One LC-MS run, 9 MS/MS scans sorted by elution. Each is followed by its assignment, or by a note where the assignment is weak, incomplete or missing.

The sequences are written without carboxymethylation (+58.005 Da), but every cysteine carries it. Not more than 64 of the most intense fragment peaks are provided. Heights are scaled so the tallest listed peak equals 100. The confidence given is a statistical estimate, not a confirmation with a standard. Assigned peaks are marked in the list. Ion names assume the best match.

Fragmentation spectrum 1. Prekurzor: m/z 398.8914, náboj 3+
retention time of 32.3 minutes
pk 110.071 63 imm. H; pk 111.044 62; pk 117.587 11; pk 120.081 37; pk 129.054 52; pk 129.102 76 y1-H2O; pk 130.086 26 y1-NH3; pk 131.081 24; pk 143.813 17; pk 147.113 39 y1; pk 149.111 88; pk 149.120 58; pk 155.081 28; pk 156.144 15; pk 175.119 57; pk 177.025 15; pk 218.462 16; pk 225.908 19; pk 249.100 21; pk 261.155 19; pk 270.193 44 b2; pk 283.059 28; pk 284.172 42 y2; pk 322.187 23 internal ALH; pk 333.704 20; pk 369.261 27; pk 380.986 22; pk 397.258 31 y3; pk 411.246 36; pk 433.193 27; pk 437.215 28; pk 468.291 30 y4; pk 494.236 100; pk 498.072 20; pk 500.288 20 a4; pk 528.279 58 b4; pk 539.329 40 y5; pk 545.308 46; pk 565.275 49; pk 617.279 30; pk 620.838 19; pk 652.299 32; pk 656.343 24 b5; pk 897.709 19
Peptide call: RLEEQAALHK
Confidence in the match: 0.98
Lower-ranked matches: none
Observed mass: 1193.652 Da
Order not fixed by the main ion series: R1-L2

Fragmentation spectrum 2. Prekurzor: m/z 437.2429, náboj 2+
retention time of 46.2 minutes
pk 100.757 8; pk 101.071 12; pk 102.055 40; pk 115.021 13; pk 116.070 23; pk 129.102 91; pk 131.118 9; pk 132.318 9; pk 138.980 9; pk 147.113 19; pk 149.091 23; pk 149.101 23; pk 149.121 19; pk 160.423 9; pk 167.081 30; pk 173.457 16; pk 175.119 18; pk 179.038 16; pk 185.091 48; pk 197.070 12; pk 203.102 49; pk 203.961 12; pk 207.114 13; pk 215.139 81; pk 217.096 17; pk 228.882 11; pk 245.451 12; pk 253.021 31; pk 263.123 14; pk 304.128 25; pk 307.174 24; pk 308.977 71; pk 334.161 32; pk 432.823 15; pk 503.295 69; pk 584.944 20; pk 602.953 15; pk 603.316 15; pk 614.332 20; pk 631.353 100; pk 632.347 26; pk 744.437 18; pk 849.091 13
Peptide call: no peptide assigned
Observed mass: 872.471 Da

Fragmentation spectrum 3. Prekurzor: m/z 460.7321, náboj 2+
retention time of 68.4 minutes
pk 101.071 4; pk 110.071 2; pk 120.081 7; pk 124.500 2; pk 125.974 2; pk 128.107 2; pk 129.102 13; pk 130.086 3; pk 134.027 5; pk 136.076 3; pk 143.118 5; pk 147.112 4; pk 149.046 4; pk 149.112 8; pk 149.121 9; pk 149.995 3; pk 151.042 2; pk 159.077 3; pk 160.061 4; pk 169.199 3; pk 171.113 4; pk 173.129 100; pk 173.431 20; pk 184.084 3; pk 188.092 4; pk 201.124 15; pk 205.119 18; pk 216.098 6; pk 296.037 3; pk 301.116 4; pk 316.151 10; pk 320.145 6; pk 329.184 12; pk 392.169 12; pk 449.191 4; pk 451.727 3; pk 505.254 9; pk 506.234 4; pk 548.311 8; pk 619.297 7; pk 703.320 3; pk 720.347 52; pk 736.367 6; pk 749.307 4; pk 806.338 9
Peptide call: unidentified
Observed mass: 919.450 Da

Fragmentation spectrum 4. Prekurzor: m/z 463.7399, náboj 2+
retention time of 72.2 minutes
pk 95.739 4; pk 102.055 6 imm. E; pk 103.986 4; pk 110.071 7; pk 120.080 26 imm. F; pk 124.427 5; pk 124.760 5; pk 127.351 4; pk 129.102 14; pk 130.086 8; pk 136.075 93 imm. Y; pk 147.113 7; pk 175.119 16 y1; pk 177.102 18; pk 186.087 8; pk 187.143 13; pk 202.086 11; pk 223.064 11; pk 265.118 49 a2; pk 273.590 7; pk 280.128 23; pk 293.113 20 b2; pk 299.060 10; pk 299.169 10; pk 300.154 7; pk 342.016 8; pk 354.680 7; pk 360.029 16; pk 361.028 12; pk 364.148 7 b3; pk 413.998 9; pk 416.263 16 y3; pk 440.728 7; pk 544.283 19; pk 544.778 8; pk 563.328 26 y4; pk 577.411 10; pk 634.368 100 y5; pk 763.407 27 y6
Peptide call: YEAFLQR
Confidence in the match: 0.80
Lower-ranked matches: another sequence or form (0.20)
Observed mass: 925.465 Da

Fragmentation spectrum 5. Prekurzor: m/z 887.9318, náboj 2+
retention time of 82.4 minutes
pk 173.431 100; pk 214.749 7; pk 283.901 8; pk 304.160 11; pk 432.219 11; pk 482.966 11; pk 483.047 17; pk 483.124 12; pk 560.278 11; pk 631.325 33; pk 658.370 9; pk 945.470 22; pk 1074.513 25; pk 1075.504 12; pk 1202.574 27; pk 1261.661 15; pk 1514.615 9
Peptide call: unassigned
Observed mass: 1773.849 Da

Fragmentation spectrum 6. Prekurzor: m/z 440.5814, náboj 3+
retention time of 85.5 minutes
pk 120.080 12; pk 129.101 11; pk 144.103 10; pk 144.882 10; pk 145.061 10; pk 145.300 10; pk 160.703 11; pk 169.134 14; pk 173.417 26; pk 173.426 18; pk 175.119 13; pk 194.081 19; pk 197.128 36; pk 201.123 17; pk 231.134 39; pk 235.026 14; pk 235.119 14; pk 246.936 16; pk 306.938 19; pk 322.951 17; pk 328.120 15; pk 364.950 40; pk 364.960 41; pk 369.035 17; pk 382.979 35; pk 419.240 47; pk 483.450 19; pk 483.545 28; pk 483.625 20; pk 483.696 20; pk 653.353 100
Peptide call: no confident match
Observed mass: 1318.722 Da

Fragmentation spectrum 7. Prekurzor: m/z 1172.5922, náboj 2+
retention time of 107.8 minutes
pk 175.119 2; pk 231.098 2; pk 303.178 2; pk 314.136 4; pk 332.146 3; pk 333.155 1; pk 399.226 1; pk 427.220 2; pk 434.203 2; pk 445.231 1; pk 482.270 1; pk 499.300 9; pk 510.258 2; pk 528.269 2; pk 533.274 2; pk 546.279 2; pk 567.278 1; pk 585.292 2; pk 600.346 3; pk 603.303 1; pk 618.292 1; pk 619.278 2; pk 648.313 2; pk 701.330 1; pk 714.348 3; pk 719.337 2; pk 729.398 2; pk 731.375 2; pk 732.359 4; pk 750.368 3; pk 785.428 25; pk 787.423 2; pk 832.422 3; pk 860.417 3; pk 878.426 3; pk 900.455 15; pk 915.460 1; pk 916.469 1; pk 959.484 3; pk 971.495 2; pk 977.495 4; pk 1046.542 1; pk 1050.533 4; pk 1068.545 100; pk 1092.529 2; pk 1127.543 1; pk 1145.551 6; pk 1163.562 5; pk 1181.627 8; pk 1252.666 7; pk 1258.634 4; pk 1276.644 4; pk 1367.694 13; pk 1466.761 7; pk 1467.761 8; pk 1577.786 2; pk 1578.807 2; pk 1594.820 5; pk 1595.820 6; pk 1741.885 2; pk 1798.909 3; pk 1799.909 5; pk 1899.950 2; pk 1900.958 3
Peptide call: none found
Observed mass: 2343.170 Da

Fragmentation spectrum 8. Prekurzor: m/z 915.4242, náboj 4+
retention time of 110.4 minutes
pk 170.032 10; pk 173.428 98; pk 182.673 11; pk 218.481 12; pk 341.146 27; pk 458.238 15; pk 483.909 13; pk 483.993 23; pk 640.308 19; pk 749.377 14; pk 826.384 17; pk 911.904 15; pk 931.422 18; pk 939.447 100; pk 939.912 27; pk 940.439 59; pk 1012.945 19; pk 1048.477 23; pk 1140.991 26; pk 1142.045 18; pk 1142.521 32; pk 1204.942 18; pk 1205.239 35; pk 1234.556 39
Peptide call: no peptide assigned
Observed mass: 3657.668 Da

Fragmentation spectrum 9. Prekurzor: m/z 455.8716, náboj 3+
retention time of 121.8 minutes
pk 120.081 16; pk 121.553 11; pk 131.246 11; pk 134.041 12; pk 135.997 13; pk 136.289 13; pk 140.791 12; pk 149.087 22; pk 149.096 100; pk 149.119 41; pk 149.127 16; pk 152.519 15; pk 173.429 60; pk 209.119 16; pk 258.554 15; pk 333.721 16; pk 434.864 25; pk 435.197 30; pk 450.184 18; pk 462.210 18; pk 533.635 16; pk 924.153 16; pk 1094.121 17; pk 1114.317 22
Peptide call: unknown
Observed mass: 1364.593 Da

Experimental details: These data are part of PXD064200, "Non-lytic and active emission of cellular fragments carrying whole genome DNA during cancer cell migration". organism=Mus musculus. Protease: trypsin. Which instrument? Orbitrap Fusion.